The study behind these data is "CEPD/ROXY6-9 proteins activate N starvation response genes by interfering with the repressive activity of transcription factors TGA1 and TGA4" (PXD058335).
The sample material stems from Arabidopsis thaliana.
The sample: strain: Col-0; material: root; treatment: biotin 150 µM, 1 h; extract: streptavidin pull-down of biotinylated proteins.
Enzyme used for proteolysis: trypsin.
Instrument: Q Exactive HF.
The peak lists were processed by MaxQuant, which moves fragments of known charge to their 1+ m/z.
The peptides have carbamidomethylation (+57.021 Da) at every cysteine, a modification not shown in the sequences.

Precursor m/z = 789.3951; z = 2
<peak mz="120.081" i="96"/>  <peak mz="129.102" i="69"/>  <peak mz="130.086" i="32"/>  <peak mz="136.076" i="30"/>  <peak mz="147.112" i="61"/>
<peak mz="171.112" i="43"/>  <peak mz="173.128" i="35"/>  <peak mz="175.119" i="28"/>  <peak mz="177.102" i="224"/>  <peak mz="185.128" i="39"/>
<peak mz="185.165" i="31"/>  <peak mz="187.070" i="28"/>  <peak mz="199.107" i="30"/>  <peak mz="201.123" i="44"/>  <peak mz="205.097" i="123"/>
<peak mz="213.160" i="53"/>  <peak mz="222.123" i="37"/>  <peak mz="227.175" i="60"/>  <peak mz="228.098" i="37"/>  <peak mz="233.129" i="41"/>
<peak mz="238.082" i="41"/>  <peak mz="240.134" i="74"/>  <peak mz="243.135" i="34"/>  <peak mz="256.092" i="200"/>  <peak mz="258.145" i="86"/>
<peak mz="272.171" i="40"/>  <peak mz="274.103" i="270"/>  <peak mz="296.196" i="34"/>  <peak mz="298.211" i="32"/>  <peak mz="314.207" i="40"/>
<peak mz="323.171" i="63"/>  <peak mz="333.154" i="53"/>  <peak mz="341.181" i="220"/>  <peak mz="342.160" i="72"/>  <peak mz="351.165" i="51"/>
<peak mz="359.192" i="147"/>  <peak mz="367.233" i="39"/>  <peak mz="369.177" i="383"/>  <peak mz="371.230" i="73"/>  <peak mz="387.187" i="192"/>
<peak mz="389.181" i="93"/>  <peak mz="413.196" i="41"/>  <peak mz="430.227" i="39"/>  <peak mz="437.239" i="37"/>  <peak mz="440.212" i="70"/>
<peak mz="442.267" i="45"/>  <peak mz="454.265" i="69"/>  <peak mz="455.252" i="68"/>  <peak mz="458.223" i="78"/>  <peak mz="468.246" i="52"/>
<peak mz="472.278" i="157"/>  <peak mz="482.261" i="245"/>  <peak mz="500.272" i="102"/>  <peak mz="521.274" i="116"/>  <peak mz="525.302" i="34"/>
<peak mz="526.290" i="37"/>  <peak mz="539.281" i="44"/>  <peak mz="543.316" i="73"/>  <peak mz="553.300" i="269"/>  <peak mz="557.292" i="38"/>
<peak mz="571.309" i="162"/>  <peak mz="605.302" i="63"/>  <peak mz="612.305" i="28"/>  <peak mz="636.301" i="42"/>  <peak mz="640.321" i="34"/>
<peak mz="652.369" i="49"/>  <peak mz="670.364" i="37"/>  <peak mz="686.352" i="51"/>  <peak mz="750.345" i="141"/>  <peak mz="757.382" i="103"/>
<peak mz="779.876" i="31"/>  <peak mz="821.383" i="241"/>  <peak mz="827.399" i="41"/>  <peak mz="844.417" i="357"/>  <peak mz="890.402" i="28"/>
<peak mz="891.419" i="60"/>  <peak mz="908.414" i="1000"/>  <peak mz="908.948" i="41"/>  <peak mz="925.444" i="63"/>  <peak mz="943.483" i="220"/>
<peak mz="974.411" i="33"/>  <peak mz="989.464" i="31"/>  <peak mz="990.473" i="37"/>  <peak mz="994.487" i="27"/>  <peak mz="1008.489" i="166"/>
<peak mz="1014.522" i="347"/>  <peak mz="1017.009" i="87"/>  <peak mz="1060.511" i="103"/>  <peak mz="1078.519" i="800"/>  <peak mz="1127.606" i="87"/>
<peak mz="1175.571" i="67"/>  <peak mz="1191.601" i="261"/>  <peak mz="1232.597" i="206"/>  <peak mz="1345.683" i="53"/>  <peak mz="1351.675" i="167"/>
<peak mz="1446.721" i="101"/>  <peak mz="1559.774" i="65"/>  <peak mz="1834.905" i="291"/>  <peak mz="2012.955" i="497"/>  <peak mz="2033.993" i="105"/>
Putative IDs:
* EGSLLAVSANDNM(ox)IK - 99%
PTMs: oxidation on M13
Calculated monoisotopic mass: 1576.7767 Da
Precursor mass error: -0.6 ppm
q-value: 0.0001
Measured neutral mass: 1576.776 Da
Fragment ions: 147.112 = y1+ +K, 521.274 = y4+ +NM(ox)I, 636.301 = y5+ +D, 750.345 = y6+ +N, 821.383 = y7+ +A, 908.414 = y8+ +S, 1078.519 = y10+ +AV, 1191.601 = y11+ +L, 187.070 = b2+ +EG, 274.103 = b3+ +S, 387.187 = b4+ +L, 500.272 = b5+ +L, 571.309 = b6+ +A, 129.102 = y1-H2O+, 130.086 = y1-NH3+, 757.382 = y7-CH4SO+, 844.417 = y8-CH4SO+, 890.402 = y8-H2O+, 943.483 = y9-CH4SO+, 989.464 = y9-H2O+, 1014.522 = y10-CH4SO+, 1060.511 = y10-H2O+, 1127.606 = y11-CH4SO+, 256.092 = b3-H2O+, 369.177 = b4-H2O+, 482.261 = b5-H2O+, 553.300 = b6-H2O+, 652.369 = b7-H2O+, 359.192 = a4+, 472.278 = a5+, 543.316 = a6+, 171.112 = AV internal, 173.128 = SL-CO internal, 185.128 = LA internal, 201.123 = SL internal, 227.175 = LL internal, 240.134 = GSL-H2O internal, 258.145 = GSL internal, 296.196 = SLL-H2O internal, 298.211 = LLA internal, 314.207 = SLL internal, 371.230 = GSLL internal, 990.473 = y9-H2O+ 13C